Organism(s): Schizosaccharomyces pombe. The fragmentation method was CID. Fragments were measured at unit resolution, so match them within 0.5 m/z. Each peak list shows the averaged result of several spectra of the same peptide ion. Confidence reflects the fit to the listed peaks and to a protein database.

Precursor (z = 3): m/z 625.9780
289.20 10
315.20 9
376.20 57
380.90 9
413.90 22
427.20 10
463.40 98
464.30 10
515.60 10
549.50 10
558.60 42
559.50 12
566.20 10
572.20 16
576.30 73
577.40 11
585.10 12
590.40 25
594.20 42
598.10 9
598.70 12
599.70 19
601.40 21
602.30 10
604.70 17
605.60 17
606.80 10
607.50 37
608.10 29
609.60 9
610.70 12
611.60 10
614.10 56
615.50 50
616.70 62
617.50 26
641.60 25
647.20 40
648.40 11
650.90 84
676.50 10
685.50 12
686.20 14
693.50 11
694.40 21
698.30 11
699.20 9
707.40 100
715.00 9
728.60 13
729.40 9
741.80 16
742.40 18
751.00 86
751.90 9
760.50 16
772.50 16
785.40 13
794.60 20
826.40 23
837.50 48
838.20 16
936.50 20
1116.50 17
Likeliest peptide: INDSYHTDAVLALSSNR (confidence 0.90)
Molecular formula: C79H126N24O29 | Theoretical neutral mass: 1874.9123 Da | Share of listed intensity explained: 46% | Bonds covered: 6 of 16
Assignments:
- y2+, 289.20
- a3+, 315.20
- y3+, 376.20
- y7++, 380.90
- y4+, 463.40
- y4+ 13C, 464.30
- b10++, 558.60
- y5+, 576.30
- y5+ 13C, 577.40
- b11++, 615.50
- y6+, 647.20
- b12++, 650.90
- b13++, 707.40
- b14++, 751.00
- y7+, 760.50
- b15++, 794.60
- b10+, 1116.50